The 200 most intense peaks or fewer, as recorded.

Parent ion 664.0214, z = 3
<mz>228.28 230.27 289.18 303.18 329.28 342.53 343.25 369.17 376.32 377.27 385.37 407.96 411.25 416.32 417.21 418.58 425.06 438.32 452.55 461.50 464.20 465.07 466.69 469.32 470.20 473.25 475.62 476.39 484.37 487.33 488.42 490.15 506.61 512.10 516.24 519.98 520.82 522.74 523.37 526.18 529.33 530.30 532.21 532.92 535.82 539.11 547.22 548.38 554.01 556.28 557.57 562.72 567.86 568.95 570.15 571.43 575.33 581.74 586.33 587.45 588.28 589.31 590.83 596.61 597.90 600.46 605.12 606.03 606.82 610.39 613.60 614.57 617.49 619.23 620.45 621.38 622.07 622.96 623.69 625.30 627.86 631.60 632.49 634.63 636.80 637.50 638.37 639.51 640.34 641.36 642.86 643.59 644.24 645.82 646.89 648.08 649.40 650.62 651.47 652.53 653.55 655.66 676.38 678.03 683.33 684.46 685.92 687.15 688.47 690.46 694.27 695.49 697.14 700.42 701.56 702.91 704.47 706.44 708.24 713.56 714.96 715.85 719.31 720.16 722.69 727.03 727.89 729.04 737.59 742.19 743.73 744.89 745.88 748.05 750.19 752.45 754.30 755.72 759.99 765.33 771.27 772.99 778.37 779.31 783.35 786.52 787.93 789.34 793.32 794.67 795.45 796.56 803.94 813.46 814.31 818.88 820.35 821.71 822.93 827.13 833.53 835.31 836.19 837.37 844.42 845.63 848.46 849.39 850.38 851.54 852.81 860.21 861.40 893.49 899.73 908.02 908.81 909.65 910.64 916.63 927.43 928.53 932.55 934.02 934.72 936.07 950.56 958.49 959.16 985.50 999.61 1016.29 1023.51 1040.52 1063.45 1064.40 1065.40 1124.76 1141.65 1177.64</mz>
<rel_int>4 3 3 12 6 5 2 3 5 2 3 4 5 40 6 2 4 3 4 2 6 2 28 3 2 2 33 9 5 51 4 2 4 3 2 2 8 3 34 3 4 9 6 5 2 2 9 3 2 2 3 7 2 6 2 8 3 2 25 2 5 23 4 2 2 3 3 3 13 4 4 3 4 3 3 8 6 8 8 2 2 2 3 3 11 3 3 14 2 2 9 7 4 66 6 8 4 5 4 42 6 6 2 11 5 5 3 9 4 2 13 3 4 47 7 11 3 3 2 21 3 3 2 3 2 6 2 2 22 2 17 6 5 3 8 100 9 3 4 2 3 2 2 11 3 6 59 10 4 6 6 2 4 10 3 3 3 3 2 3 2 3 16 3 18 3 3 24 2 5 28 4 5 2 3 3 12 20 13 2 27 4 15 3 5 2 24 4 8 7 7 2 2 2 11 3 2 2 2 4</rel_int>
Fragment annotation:
mz,ion
752.45,b11^2
645.82,b9^2
787.93,b12^2
487.33,y4
700.42,y6
416.32,y3
523.37,b7-H2O^2
927.43,y8
586.33,y5
950.56,b6
849.39,b5
589.31,b8^2
844.42,b13^2
303.18,y2
908.81,b14^2
702.91,b10^2
636.80,b9-H2O^2
1063.45,b7
813.46,y7
571.43,y10^2
701.56,y6 M+1
417.21,y3 M+1
488.42,y4 M+1
1177.64,b8
928.53,y8 M+1
1064.40,b7 M+1
814.31,y7 M+1
850.38,b5 M+1
587.45,y5 M+1
1141.65,y10
Assignment: [TMT6plex]-M[Oxidation]EEDVTLNLNVALQR (secure, 99%)
Formula: C81[13C]4H145N22[15N]O29S; Monoisotopic mass: 1989.0404 Da; Explained intensity: 42%; Backbone bonds with an ion: 10 of 14; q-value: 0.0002; Species: Paratrimastix pyriformis; Measured neutral mass: 1989.042 Da; Order not shown by the fragments: M1-V5

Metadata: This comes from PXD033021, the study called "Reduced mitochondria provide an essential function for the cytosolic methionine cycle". In terms of species, the sample is from Paratrimastix pyriformis. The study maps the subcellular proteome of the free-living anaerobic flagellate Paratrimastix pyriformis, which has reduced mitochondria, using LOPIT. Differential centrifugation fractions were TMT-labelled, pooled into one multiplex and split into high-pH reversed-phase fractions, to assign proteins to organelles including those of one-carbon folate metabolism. Conditions of this sample: material: cells; tmt channels: differential centrifugation subcellular fractions (LOPIT). Digestion protease: trypsin. Fragmentation was carried out by CID, with Orbitrap Fusion as the instrument. Fragment m/z values are accurate only to about 0.5.